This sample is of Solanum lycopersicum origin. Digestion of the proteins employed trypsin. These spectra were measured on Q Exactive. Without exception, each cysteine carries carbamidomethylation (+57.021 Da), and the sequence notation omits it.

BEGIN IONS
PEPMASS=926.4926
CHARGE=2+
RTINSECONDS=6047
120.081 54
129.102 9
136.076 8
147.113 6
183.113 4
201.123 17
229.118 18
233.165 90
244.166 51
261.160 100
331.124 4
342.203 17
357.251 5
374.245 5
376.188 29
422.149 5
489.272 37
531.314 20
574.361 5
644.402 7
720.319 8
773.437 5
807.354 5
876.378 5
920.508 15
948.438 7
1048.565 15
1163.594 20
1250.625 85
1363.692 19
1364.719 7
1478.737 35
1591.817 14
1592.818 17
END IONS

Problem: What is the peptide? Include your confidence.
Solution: LFLDISDQFELSSLPK (0.99)

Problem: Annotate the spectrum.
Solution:
- 120.08: Imm-F
- 129.10: y1-H2O
- 147.11: y1
- 183.11: internal IS-H2O
- 201.12: internal IS
- 229.12: internal LD
- 233.17: a2
- 244.17: y2
- 261.16: b2
- 331.12: internal SDQ
- 342.20: internal LDI
- 357.25: y3
- 374.25: b3
- 376.19: internal FLD
- 489.27: b4
- 531.31: y5
- 644.40: y6
- 773.44: y7
- 920.51: y8
- 1048.57: y9
- 1163.59: y10
- 1250.63: y11
- 1478.74: y13
- 1591.82: y14
- 1592.82: y14 isotope